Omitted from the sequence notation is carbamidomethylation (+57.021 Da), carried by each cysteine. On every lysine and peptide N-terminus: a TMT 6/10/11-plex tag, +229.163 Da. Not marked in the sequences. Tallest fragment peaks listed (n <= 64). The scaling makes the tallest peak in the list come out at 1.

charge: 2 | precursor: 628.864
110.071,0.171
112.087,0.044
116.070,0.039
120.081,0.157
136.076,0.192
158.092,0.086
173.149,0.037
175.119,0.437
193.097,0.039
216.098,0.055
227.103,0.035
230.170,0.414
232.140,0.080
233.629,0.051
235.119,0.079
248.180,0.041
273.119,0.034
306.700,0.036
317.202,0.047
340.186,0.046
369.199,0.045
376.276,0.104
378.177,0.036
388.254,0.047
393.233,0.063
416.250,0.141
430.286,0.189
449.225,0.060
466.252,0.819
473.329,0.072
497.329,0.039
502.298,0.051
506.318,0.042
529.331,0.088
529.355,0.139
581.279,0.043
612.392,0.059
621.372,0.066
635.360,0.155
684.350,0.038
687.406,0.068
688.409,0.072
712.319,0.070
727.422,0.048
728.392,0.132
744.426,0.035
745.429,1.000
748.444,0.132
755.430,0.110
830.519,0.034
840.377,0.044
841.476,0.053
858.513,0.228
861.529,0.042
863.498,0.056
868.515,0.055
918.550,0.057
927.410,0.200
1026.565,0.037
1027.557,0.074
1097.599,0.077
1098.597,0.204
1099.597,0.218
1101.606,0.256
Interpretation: WLPELVDR - 0.99
Mods: only the fixed ones; Theoretical neutral mass: 1255.7128 Da; Bond coverage: 5 of 7; From protein: Methylmalonate-semialdehyde/malonate-semialdehyde dehydrogenase [acylating], mitochondrial (Aldh6a1, Q9EQ20); Organism: Mus musculus
Annotated peaks:
175.12	y1
502.30	y4
728.39	y6
841.48	y7
416.25	b1
529.33	b2
755.43	b4
868.52	b5
158.09	y1-17
273.12	y2-17
388.25	a1
112.09	imm R-17
230.17	intact tag
Apparently also in the isolation window: SIVTDLVSQMDPHGR, charge 3, m/z 628.67; its peaks: y2 232.14, y3 369.20, b2 430.29, y4 466.25, b3 529.36, y5 581.28, y6 712.32, b5 745.43, y7 840.38, b6 858.51, y8 927.41

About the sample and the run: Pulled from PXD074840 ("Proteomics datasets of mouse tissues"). The sample material stems from Mus musculus. Sample conditions: strain: C57BL/6N; sex: male and female mixed in TMT set. Cleaved with trypsin. The measurements used Orbitrap Exploris 240 as the mass spectrometer and HCD for fragmentation.